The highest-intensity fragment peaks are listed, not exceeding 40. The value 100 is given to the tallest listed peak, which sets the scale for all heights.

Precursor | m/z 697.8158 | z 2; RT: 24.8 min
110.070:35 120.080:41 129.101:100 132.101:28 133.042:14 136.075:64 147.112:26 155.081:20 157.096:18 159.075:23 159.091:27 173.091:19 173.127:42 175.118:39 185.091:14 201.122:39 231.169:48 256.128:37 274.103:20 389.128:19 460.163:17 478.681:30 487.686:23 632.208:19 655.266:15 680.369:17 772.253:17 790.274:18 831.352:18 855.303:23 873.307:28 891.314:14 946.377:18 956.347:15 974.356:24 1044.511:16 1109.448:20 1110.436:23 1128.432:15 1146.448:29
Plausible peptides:
  TGDDAGDGTTTATVL (prob. 99%)
Chemical formula: C55H91N15O27 | Calculated monoisotopic mass: 1393.6209 Da | Error: -2.7 ppm | Share of listed intensity explained: 27% | Backbone bonds with an ion: 9 of 14 | Stretches of unproven order: T1-G2, G6-D7, G8-T9, T11-T13
Fragment matches:
132.101 y1
159.075 b2
231.169 y2
274.103 b3
389.128 b4
460.163 b5
632.208 b7
790.274 b9
873.307 b10-H2O
891.314 b10
974.356 b11-H2O
1146.448 b13-H2O

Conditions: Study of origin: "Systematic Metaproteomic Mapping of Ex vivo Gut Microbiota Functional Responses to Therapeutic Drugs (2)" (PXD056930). The study tests how 312 therapeutic compounds affect the metaproteomes of six ex vivo cultured human gut microbiota, looking at functional redundancy and antimicrobial resistance proteins. This deposit holds two label-free runs from the drug-screen plates. Sample details: organism: human gut metagenome; material: feces (ex vivo cultured gut microbiota). The proteins were cleaved with trypsin. Mass spectrometer Orbitrap Exploris 480, fragmentation HCD.